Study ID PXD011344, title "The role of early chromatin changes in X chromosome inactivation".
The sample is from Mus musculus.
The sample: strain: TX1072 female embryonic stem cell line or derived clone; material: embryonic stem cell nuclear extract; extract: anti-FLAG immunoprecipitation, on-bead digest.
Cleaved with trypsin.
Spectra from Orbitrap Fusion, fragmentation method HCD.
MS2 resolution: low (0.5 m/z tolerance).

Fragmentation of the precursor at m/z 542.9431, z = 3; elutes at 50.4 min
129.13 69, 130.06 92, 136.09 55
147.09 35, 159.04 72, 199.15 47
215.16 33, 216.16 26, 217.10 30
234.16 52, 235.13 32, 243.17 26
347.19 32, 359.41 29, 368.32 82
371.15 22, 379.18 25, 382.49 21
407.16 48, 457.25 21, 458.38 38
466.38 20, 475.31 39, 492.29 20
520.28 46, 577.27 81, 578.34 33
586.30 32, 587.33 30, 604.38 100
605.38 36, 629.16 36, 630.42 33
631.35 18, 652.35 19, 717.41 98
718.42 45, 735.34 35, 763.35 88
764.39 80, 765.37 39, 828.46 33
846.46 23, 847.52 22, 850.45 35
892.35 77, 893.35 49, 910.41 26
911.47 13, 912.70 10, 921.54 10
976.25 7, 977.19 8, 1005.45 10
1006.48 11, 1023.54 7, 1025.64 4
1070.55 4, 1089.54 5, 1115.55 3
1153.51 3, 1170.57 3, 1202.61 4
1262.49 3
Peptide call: ESAHLGWELEQLSK
Confidence: near certain, 99%
Alternative assignments: none in contention
Elemental formula: C72H111N19O24 | Theoretical neutral mass: 1625.8049 Da | Error: +1.6 ppm | Backbone bonds with an ion: 10 of 13 | Precursor neutral mass: 1625.807 Da | Order not shown by the fragments: E1-S2, A3-H4, G6-W7
Annotated peaks:
129.13: y(1)-H2O+
147.09: y(1)+
159.04: imm W
217.10: b(2)+
234.16: y(2)+
347.19: y(3)+
359.41: y(6)++
407.16: b(4)-H2O+
457.25: y(4)-H2O+
475.31: y(4)+
520.28: b(5)-H2O+
577.27: b(10)++ or b(6)-H2O+
604.38: y(5)+
605.38: y(5)+ M+1
717.41: y(6)+
718.42: y(6)+ M+1
846.46: y(7)+
910.41: b(8)+
911.47: b(8)+ M+1
1005.45: b(9)-H2O+
1023.54: b(9)+
1089.54: y(9)+
1202.61: y(10)+
1262.49: b(11)-H2O+